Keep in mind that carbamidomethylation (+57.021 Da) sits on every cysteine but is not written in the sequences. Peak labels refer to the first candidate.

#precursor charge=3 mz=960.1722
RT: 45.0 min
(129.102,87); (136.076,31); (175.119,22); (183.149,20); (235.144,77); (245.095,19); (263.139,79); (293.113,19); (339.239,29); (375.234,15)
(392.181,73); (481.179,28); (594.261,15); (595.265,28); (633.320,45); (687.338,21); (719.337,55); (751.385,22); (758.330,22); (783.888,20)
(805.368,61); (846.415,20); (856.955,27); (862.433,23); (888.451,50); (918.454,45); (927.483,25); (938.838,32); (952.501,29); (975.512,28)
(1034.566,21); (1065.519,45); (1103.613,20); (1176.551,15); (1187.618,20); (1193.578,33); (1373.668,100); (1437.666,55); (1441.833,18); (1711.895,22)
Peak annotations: 175.119 y1 +R, 375.234 y3 +TV, 633.320 y5 +EE, 805.368 y7 +GD, 918.454 y8 +L, 1065.519 y9 +F, 1193.578 y10 +Q, 1437.666 y12 +PM[+15.9949], 719.337 y12^2, 888.451 y15^2 +PIK, 952.501 y16^2 +K, 1187.618 y20^2, 263.139 b2 +VY, 392.181 b3 +E, 862.433 b7, 975.512 b8 +L, 1103.613 b9 +K, 1441.833 b12 +PIK, 1176.551 y10-17, 1373.668 y12-64, 687.338 y12-64^2, 1711.895 y15-64, 235.144 a2, 938.838 precursor-64^3, 245.095 int(PM[+15.9949]), 293.113 int(YE), 339.239 int(LKP), 136.076 Y immonium
Peptide candidates:
1. VYELDKNLKPIKPM[+15.9949]QFLGDEETVR [0.99]
Elemental formula: C129H208N32O40S
Mass error: +0.0 ppm
Share of listed intensity explained: 76%
Bonds covered: 14 of 23
Protein match: Phosphoglycerate mutase 1 (PGAM1, P18669)
Position in protein: 217-240
Residues the ladder does not order: V1-Y2, D5-N7, P10-K12, P13-M14, G18-D19, T22-V23

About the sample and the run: Biological source: Homo sapiens. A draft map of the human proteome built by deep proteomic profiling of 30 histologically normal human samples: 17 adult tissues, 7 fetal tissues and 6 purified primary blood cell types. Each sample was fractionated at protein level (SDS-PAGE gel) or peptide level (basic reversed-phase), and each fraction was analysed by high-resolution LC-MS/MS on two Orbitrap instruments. Note that fragmentation was by HCD.